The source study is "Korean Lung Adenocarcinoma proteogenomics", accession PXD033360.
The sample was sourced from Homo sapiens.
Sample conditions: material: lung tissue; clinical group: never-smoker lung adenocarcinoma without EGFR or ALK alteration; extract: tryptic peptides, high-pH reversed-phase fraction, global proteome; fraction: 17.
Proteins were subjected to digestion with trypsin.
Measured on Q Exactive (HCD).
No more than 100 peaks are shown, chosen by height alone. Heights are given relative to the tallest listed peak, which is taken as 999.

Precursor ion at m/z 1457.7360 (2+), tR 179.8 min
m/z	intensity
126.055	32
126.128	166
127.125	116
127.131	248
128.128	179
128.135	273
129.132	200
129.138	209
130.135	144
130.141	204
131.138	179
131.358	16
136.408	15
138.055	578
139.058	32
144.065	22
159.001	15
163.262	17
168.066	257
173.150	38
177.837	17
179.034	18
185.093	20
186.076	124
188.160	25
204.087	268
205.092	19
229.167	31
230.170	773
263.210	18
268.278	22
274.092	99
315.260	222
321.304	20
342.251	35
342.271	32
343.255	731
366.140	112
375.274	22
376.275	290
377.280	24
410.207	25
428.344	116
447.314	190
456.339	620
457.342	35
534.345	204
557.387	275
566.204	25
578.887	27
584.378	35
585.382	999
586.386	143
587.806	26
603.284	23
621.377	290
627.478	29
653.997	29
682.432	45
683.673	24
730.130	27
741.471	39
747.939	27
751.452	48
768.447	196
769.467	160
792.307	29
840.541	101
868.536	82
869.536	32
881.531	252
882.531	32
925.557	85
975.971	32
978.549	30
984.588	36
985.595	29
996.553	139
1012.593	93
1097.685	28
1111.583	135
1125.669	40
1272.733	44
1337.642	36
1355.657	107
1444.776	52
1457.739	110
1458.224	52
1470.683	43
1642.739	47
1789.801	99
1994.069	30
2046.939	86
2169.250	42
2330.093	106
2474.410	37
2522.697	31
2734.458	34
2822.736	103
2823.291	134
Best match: (tmt)-LLEPSVGSLFGDDEDDDLFSSAK(tmt)
Assignment confidence: 99%
Mods: a TMT 6/10/11-plex tag on the N-terminus and a TMT 6/10/11-plex tag on K23 | Chemical formula: C123[13C]8H202N26[15N]2O46 | Calculated mass: 2913.4537 Da | Backbone bonds with an ion: 20 of 22 | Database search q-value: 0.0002 | Observed mass: 2913.457 Da
Peak annotations:
- 126.128: reporter ion
- 127.125: reporter ion
- 127.131: reporter ion
- 128.128: reporter ion
- 128.135: reporter ion
- 129.132: reporter ion
- 129.138: reporter ion
- 130.135: reporter ion
- 130.141: reporter ion
- 131.138: reporter ion
- 185.093: int. PS
- 230.170: whole tag
- 315.260: a1
- 343.255: b1
- 376.275: y1
- 377.280: y1 iso1
- 428.344: a2
- 447.314: y2
- 456.339: b2
- 457.342: b2 iso1
- 534.345: y3
- 557.387: a3
- 585.382: b3
- 586.386: b3 iso1
- 621.377: y4
- 682.432: b4
- 741.471: a5
- 751.452: b5-H2O
- 768.447: y5
- 769.467: b5
- 840.541: a6
- 868.536: b6
- 869.536: b6 iso1
- 881.531: y6
- 882.531: y6 iso1
- 925.557: b7
- 978.549: y7-H2O
- 984.588: a8
- 985.595: a8 iso1
- 996.553: y7
- 1012.593: b8
- 1097.685: a9
- 1111.583: y8
- 1125.669: b9
- 1272.733: b10
- 1337.642: y10-H2O
- 1355.657: y10
- 1457.739: precursor^2
- 1470.683: y11
- 1642.739: y13
- 1789.801: y14
- 2046.939: y17
- 2330.093: y20